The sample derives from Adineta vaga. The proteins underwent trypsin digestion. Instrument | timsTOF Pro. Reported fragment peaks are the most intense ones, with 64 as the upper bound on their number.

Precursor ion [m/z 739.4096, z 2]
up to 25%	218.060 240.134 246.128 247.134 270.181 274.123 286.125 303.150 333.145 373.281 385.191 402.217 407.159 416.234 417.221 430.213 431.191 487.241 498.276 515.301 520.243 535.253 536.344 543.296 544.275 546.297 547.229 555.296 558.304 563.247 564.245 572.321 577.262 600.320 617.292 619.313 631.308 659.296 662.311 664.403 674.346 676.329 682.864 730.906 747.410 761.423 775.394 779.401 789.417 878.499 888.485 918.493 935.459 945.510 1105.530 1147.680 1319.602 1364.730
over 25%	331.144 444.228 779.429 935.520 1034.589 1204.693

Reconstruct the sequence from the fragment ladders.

The precursor sits at m/z 739.4096 with charge 2+, so the neutral mass is 1476.805 Da.

In the y series, reading runs from the C-terminus and begins at water plus a proton (19.018):
y? 373.281: +354.263 = a gap of unknown composition
y? 536.344: +163.063 = Y
y? 664.403: +128.059 = Q
y? 779.429: +115.026 = D
y? 878.499: +99.070 = V
y? 935.520: +57.021 = G
y? 1034.589: +99.069 = V
y? 1147.680: +113.091 = L/I
y? 1204.693: +57.013 = G
y? 1364.730: +160.037 = C(+57.02)
MH+ exceeds the last y ion by 113.08, corresponding to L/I

b ladder from the N-terminus, baseline proton = 1.007:
b2 274.123: +273.116 = a gap, perhaps C(+57.02) + L/I, or S + W
b3 331.144: +57.021 = G
b4 444.228: +113.084 = L/I
b5 543.296: +99.068 = V
b6 600.320: +57.024 = G
b? 1105.530: +505.210 = a gap of unknown composition
How far from the last b ion to MH+ minus water? 354.27 = a gap of unknown composition

What the steps support is LC[+57.0215]GLVGVDQY[354.263 Da]; they leave the rest open. Leu and Ile weigh the same, so both are written L.

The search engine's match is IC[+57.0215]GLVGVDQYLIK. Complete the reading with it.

354.263: LIK, 354.263 by calculation
Peptide mass: 1476.801 Da (calculated).

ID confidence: 99%
Assigned peaks: {"373.281": "y3", "536.344": "y4", "664.403": "y5", "779.429": "y6", "878.499": "y7", "935.520": "y8", "1034.589": "y9", "1147.680": "y10", "1204.693": "y11", "1364.730": "y12", "682.864": "y12(2+)", "274.123": "b2", "331.144": "b3", "444.228": "b4", "543.296": "b5", "600.320": "b6", "1105.530": "b10", "761.423": "y6-H2O", "918.493": "y8-NH3", "674.346": "y12-NH3(2+)", "246.128": "a2", "303.150": "a3", "416.234": "a4", "515.301": "a5", "572.321": "a6", "218.060": "int(C[+57.0215]G)", "270.181": "int(GLV)", "407.159": "int(DQY)", "430.213": "int(C[+57.0215]GLV)", "520.243": "int(DQYL)"}